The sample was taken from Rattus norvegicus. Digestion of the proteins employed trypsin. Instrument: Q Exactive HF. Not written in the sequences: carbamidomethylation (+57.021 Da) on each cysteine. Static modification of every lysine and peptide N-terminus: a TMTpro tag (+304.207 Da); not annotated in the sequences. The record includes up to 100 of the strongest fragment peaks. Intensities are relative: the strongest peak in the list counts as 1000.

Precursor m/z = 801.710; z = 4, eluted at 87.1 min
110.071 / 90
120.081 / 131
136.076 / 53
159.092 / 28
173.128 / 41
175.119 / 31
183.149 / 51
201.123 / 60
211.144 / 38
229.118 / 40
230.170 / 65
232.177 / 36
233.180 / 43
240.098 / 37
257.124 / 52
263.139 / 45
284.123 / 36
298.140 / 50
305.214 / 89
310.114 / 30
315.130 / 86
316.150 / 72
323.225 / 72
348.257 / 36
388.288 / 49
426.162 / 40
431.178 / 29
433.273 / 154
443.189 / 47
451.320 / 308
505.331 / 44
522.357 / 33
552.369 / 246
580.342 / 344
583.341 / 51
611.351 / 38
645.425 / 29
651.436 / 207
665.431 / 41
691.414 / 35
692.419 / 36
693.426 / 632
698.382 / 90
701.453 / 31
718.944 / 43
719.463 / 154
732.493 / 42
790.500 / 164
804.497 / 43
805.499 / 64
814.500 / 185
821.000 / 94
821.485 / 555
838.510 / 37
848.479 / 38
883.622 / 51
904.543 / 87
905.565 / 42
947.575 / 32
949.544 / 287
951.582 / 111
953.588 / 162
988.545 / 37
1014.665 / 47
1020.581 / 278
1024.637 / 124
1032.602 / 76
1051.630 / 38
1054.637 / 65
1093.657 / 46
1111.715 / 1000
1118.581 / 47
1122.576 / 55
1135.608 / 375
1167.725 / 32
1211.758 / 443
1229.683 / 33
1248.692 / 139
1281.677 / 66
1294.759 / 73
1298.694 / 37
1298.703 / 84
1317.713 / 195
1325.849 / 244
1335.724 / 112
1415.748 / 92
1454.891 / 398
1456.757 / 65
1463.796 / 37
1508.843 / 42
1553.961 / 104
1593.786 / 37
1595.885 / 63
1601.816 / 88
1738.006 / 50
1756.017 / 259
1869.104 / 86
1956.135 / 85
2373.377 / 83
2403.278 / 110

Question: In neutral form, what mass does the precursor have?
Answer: From (m/z − 1.00728) × 4 we get 3202.811 Da.

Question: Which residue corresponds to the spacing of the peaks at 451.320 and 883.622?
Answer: The interval measures 432.302 and matches lysine (K) with a TMTpro tag, residue mass 432.302.

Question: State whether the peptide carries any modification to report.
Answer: None.

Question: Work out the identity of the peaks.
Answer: 1111.715: y4, 693.426: b3, 821.485: b4, 1454.891: y7, 1135.608: b7, 580.342: b2, 451.320: y1, 949.544: b5, 1020.581: b6, 1756.017: y10, 1325.849: y6, 1317.713: b9-H2O, 433.273: b1, 1248.692: b8, 120.081: imm. F, 1335.724: b9, 1553.961: y8, 821.000: y9++, 305.214: intact tag, 315.130: QAD internal, 1869.104: y11, 1956.135: y12, 316.150: DLS internal, 201.123: LS internal, 257.124: QQ internal, 883.622: y2, 298.140: DLS-H2O internal, 1738.006: y10-H2O, 1118.581: b7-NH3, 1014.665: y3, 443.189: QQAD internal, 718.944: y7-H2O++, 173.128: LS-CO internal, 665.431: a3, 229.118: DL internal, 431.178: DSVE internal

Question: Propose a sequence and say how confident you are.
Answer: QFLQQADLSIDSVELTPMKK [near certain, 99%]

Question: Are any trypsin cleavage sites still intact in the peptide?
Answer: The missed-cleavage count is 1, with no cut after K19.

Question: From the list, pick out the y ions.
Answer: y1, y2, y3, y4, y6, y7, y8, y9, y10, y11 and y12.